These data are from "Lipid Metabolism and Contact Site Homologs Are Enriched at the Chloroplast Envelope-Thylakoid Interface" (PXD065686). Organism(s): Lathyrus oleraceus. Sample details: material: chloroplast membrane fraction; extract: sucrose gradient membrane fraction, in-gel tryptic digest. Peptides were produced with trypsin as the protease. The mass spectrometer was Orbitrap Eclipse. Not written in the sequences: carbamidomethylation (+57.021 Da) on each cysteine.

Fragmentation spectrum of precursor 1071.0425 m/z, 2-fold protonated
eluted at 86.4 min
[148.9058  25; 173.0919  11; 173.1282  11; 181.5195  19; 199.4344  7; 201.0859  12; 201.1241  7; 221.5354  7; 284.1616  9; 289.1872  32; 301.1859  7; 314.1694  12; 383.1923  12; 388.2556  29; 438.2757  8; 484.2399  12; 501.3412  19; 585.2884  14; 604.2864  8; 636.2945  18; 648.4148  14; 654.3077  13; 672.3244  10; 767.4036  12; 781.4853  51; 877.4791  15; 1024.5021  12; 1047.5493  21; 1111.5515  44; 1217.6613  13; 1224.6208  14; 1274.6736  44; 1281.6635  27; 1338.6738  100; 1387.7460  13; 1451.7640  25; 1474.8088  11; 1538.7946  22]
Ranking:
1. AELSTTSIGGLSM(ox)NDFIVAAK (prob. 0.99)
Intensity explained: 70%
Bonds covered: 14 of 20
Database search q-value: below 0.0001
Protein match: 4a-hydroxytetrahydrobiopterin dehydratase (KIW84_061359, A0A9D4W4U8)
Location: 221-241
Organism: Pisum sativum
Interpreted peaks: 173.09 a(2), 201.09 b(2), 201.12 y(2)-NH3, 289.19 y(3), 314.17 b(3), 383.19 b(4)-H2O, 388.26 y(4), 484.24 b(5)-H2O, 501.34 y(5), 585.29 b(6)-H2O, 648.41 y(6), 672.32 b(7)-H2O, 877.48 y(8), 1024.50 y(9), 1047.55 y(10)-CH4SO, 1111.55 y(10), 1217.66 y(12)-CH4SO, 1224.62 y(11), 1274.67 y(13)-CH4SO, 1281.66 y(12), 1338.67 y(13), 1451.76 y(14), 1538.79 y(15)